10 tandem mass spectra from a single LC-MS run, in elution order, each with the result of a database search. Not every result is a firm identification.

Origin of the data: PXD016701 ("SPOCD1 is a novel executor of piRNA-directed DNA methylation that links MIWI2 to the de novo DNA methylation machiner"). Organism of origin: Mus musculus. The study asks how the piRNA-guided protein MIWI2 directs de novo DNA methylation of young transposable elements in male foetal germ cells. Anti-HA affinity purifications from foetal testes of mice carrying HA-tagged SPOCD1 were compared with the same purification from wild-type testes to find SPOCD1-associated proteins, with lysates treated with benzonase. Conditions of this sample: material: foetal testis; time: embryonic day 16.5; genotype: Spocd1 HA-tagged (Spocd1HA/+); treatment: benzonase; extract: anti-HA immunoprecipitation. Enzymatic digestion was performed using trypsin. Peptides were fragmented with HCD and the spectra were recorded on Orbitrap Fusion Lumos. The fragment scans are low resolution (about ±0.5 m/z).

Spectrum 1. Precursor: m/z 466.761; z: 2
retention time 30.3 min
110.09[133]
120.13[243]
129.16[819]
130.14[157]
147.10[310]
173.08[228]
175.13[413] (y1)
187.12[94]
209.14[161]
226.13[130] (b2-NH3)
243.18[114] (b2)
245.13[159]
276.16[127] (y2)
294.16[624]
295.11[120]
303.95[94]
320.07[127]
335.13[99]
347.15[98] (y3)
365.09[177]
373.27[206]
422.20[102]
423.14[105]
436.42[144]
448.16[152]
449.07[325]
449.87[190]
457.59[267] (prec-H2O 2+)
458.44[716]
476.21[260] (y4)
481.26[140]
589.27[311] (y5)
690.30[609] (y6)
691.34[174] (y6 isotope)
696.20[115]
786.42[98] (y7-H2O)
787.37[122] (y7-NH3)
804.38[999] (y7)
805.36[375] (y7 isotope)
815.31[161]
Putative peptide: KNTIEATR - high
Order not fixed by the main ion series: none

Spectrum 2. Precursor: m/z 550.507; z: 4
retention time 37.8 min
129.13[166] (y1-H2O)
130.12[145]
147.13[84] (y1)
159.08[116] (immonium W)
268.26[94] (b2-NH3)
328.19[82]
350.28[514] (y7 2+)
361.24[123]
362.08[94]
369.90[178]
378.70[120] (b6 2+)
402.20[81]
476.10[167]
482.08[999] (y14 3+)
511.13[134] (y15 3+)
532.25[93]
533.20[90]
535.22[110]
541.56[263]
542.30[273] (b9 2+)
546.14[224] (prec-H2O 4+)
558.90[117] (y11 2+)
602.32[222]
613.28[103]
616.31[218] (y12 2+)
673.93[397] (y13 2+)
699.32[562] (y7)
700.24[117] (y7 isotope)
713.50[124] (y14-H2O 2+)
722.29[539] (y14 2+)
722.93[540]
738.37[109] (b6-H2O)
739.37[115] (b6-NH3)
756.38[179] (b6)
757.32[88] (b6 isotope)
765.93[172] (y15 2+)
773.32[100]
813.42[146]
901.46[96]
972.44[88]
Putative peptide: KRPWTSPDDSSQDHAEGASK - fairly high
Protein match: SPOC domain-containing protein 1 (Spocd1, B1ASB6)
Protein positions: 294-313
Order not fixed by the main ion series: K1-T5, S10-D13, H14-S19

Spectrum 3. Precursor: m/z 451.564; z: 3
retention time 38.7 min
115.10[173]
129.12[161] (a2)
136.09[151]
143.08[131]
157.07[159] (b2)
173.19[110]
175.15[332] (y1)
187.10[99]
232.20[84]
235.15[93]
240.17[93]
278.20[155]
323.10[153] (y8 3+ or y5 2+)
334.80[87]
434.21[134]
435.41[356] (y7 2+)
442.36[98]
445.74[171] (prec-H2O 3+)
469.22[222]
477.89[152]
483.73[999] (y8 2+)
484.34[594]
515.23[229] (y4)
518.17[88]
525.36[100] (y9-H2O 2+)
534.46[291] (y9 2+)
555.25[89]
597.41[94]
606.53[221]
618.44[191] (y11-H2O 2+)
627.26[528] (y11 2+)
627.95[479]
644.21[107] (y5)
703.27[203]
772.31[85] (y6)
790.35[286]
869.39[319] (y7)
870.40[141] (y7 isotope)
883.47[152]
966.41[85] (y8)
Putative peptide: VGETPPKEPQDR - high
Protein match: SPOC domain-containing protein 1 (Spocd1, B1ASB6)
Protein positions: 660-671
Order not fixed by the main ion series: P9-D11

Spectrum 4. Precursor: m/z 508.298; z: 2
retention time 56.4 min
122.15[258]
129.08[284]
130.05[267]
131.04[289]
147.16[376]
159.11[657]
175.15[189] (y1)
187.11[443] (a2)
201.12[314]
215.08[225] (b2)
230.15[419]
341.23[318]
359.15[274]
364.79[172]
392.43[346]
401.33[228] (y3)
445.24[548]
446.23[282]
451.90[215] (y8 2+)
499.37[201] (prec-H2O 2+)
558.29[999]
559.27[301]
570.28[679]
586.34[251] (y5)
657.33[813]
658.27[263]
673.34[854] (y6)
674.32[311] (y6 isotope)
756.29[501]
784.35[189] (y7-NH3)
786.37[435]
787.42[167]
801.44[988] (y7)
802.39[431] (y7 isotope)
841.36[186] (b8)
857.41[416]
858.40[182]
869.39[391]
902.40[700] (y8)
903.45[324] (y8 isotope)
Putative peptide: ITQSNAILR - fairly high
Order not fixed by the main ion series: N5-A6

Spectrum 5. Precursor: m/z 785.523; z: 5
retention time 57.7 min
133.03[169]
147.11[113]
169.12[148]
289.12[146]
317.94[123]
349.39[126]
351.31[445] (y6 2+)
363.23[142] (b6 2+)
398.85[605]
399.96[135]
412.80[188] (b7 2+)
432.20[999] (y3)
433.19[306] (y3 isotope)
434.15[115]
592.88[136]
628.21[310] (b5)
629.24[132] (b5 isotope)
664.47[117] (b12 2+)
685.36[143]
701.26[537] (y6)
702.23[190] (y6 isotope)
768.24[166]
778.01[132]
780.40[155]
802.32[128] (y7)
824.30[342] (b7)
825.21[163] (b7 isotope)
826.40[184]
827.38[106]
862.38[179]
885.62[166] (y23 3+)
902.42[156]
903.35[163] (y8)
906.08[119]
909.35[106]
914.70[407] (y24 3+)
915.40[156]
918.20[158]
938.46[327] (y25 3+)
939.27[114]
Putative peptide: LGHC[Carbamidomethyl]C[Carbamidomethyl]PVC[Carbamidomethyl]QASGC[Carbamidomethyl]TEGNSHRDHGQEWTTPGDPC[Carbamidomethyl]R - fairly high
Protein match: Kielin/chordin-like protein (Kcp, Q3U492)
Protein positions: 243-276
Order not fixed by the main ion series: L1-C5, C8-Q9, C13-W26, P29-D31, P32-R34

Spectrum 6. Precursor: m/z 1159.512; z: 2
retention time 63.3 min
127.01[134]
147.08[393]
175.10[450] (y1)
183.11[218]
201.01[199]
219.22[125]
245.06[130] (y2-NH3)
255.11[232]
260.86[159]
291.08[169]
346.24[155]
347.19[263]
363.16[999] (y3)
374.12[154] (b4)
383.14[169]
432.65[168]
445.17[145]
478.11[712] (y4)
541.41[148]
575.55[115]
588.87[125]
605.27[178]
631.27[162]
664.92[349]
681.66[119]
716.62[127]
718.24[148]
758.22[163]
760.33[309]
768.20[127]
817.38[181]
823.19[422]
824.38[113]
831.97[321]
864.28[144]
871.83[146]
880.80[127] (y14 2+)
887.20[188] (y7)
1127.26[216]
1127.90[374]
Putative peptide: TGSQGQC[Carbamidomethyl]TQVRVEFM[Oxidation]DDTSR - fairly high
Protein match: Small ribosomal subunit protein eS28 (Rps28, P62858)
Protein positions: 21-40
Order not fixed by the main ion series: T1-Q4, G5-Q6, C7-E13, F14-D16, T18-S19

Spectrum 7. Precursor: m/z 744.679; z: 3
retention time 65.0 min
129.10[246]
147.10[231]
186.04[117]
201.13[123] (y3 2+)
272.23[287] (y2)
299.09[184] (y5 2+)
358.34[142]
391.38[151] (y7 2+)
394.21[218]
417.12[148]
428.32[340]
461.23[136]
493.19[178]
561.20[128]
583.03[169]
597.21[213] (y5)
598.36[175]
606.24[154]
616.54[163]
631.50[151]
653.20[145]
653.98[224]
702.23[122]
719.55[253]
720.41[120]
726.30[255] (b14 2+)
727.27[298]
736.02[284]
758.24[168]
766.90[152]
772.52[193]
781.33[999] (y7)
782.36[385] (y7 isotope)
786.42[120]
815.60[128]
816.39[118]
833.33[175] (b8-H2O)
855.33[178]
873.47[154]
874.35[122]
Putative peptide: C[Carbamidomethyl]NSDSSVTVTSQGQPSPVEPR - low

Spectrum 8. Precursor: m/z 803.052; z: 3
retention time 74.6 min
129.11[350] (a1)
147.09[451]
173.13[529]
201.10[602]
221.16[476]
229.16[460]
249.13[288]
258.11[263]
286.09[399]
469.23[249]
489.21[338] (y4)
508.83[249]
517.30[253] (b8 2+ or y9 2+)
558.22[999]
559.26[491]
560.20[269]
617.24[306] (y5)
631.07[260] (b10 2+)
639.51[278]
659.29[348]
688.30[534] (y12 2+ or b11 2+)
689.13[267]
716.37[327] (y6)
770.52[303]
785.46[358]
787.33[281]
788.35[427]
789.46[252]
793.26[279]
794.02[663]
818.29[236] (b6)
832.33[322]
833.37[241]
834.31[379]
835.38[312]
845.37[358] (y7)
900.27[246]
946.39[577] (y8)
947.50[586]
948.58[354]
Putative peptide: RQQM[Oxidation]EEQSVELSTEVQSLNR - high
Protein match: DNA repair protein RAD50 (Rad50, P70388)
Protein positions: 884-903
Order not fixed by the main ion series: R1-E6, Q7-E10, L11-S12, S17-R20

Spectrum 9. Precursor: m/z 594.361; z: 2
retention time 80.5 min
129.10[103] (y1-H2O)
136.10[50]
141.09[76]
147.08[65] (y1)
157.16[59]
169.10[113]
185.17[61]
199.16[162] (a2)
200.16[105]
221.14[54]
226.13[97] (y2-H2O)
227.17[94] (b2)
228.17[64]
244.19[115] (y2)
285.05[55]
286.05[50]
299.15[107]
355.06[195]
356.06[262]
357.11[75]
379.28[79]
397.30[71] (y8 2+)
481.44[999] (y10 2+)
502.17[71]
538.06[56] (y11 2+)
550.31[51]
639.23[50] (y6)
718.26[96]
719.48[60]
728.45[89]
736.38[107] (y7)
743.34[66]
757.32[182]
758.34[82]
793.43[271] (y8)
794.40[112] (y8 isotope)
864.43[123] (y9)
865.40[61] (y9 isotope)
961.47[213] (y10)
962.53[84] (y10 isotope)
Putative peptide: LLPAGPGPQLPK - high
Protein match: DENN domain-containing protein 2D (Dennd2d, Q91VV4)
Protein positions: 141-152
Order not fixed by the main ion series: G7-L10

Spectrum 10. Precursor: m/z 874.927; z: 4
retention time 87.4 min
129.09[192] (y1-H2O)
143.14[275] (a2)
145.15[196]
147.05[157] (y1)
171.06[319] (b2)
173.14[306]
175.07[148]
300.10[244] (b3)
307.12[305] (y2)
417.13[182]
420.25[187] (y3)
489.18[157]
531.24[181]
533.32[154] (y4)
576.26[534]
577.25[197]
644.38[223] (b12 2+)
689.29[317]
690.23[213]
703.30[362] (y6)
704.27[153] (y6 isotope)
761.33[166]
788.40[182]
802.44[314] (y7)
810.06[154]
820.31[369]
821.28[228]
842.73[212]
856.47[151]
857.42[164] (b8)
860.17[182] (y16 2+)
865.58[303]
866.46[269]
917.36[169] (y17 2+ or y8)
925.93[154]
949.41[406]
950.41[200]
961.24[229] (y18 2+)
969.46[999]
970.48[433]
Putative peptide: GLELSQTKTEVTDSSSDDSKPTSADDVGILIC[Carbamidomethyl]K - fairly high
Protein match: Bromodomain PHD finger transcription factor (Bptf, A2A654)
Protein positions: 1328-1360
Order not fixed by the main ion series: G1-L2, L4-K8, T9-T12, D13-S15, S16-D17, D18-D26, G28-I29